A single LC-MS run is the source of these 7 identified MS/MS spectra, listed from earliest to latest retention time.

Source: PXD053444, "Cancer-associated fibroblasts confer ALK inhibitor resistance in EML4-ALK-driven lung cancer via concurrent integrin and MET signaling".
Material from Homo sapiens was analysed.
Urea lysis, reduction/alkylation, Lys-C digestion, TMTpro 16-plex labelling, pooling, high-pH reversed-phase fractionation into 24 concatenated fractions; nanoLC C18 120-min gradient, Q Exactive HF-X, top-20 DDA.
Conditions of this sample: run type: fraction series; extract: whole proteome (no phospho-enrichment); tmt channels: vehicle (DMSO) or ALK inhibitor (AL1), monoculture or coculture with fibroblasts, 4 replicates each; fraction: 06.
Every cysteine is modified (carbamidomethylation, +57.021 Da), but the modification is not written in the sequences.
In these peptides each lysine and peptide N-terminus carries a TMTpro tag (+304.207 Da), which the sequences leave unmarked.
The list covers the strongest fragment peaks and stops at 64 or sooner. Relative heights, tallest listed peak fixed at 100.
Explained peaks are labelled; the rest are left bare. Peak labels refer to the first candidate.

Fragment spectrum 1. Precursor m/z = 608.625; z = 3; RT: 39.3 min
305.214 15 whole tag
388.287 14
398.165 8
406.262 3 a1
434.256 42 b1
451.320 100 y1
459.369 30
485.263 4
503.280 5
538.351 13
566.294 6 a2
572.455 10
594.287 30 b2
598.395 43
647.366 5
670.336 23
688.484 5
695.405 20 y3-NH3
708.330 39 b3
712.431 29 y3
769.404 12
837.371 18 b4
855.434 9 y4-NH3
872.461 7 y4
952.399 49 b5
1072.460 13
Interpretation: ECNEDCNFK
Match confidence: 0.99
Calculated mass: 1822.8475 Da
Organism: Homo sapiens
Stretches of unproven order: N7-F8

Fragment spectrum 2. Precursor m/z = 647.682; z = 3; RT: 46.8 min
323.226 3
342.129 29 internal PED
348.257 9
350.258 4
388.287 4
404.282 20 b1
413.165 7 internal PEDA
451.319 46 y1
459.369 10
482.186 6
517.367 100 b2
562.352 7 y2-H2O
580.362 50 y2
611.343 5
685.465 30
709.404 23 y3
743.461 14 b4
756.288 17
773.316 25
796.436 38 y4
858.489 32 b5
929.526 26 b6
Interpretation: VIPEDASESEEK
Match confidence: 0.99
Calculated mass: 1940.0235 Da
Organism: Homo sapiens
Stretches of unproven order: P3-E4, S7-E8

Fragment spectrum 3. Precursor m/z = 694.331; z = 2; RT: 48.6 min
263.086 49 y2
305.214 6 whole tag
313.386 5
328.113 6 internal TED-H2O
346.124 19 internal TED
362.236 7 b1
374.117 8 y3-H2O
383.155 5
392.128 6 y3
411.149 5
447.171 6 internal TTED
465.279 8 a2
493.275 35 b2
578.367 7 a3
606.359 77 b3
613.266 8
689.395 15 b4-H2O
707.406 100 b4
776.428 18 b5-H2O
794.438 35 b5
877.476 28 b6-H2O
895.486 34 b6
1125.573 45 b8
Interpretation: GMLTSTTEDE
Match confidence: 0.99
Calculated mass: 1386.6509 Da
Organism: Homo sapiens
Stretches of unproven order: D9-E10

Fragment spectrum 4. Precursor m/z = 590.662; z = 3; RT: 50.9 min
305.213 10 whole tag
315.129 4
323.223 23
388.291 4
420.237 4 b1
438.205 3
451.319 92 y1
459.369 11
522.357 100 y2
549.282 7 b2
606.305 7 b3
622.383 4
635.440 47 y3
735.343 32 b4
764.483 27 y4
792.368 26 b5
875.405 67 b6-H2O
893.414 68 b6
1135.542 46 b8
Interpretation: DEGEGTLELAK
Match confidence: 0.99
Calculated mass: 1768.9704 Da
Organism: Homo sapiens
Stretches of unproven order: none

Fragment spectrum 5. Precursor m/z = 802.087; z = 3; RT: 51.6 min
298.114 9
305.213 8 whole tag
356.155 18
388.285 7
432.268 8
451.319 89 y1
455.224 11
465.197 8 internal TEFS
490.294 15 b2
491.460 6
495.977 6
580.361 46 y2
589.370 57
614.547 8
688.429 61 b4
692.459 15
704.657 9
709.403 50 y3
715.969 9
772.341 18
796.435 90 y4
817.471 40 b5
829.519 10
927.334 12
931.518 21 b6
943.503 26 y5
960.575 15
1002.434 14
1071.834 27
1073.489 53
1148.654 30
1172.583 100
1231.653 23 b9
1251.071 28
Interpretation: GQVVENNSVTEFSEEK
Match confidence: 0.99
Calculated mass: 2403.2415 Da
Organism: Homo sapiens
Stretches of unproven order: G1-Q2, N7-V9, T10-E11

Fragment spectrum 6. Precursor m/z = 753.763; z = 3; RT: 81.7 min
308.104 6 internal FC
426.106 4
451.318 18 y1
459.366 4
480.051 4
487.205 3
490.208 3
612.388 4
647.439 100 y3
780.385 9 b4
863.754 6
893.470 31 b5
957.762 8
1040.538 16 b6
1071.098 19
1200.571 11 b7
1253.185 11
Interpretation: MNETIFCLVSIPVK
Match confidence: 0.90
Calculated mass: 2258.2664 Da
Organism: Homo sapiens
Stretches of unproven order: M1-T4, L8-I11, P12-V13

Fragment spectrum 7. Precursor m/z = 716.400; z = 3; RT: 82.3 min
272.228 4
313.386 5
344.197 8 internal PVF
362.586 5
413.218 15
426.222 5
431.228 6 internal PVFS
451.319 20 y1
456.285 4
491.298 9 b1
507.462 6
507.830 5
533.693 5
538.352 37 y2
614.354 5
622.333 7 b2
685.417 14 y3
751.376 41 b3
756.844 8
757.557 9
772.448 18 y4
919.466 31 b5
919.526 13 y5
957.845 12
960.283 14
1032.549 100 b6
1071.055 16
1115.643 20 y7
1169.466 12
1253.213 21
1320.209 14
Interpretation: WMEPAIPVFSFSK
Match confidence: 0.99
Calculated mass: 2146.1782 Da
Organism: Homo sapiens
Stretches of unproven order: P4-A5, P7-V8